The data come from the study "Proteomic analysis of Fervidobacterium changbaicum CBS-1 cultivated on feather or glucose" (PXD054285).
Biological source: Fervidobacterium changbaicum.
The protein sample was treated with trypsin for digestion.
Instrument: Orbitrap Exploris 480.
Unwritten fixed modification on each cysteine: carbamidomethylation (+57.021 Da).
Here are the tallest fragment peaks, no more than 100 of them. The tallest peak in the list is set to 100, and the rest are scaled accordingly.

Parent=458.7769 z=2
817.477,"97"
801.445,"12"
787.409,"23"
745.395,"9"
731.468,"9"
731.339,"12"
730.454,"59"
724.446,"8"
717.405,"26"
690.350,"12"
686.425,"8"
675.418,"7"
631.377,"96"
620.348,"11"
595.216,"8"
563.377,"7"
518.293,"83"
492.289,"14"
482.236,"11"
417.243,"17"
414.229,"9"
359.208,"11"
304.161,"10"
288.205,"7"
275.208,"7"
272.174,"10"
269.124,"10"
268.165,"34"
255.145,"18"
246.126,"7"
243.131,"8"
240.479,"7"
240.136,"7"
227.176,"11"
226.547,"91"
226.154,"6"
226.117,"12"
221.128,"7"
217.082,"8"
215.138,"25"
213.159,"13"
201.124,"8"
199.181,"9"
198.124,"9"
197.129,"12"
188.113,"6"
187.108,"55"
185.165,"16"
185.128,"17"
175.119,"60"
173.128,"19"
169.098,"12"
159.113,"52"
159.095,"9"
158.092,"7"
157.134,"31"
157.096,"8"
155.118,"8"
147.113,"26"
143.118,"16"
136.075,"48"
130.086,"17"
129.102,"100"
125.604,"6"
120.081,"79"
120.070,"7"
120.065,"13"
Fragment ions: 175.12 y1, 304.16 y2, 417.24 y3, 518.29 y4, 631.38 y5, 817.48 y7, 187.11 b2, 158.09 y1-NH3, 169.10 b2-H2O, 268.17 b3-H2O, 159.11 a2, 188.11 b2 M+1
Suggested sequence: VSVLTIER (0.99)
Chemical formula: C40H73N11O13 | Backbone bonds with an ion: 7 of 7 | Precursor neutral mass: 915.539 Da | Specificity: one end was not made by the enzyme | Stretches of unproven order: none